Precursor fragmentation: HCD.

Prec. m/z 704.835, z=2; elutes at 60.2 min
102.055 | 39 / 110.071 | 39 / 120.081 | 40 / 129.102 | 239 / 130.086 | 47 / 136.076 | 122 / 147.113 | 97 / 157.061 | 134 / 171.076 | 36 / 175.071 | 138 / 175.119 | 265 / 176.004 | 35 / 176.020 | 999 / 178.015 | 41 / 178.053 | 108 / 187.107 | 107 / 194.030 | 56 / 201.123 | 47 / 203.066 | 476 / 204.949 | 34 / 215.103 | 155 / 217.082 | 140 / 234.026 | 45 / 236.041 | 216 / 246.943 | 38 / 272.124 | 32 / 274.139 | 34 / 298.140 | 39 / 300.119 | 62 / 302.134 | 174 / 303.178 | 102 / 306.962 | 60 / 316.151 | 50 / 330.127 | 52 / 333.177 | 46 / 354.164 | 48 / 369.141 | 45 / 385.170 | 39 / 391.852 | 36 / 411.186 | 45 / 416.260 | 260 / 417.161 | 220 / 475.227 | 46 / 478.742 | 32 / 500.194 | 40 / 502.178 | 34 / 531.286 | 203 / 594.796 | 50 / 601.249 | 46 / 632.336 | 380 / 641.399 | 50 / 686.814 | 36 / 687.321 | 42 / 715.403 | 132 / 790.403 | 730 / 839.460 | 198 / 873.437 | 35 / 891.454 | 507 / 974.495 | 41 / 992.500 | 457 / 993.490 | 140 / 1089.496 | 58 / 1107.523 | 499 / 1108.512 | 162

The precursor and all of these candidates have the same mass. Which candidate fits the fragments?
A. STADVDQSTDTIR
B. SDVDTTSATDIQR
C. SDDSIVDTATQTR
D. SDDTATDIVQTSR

Choice B (SDVDTTSATDIQR).

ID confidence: 0.99
Interpreted peaks: 175.07 (a2), 175.12 (y1), 187.11 (internal-DV-CO), 203.07 (b2), 215.10 (internal-DV), 217.08 (internal-DT), 274.14 (a3), 298.14 (internal-VDT-H2O), 302.13 (b3), 303.18 (y2), 316.15 (internal-VDT), 330.13 (internal-DVD), 416.26 (y3), 417.16 (b4), 500.19 (b5-H2O), 531.29 (y4), 594.80 (y11-H2O²⁺), 601.25 (b6-H2O), 632.34 (y5), 790.40 (y7), 873.44 (y8-H2O), 891.45 (y8), 974.50 (y9-H2O), 992.50 (y9), 1107.52 (y10)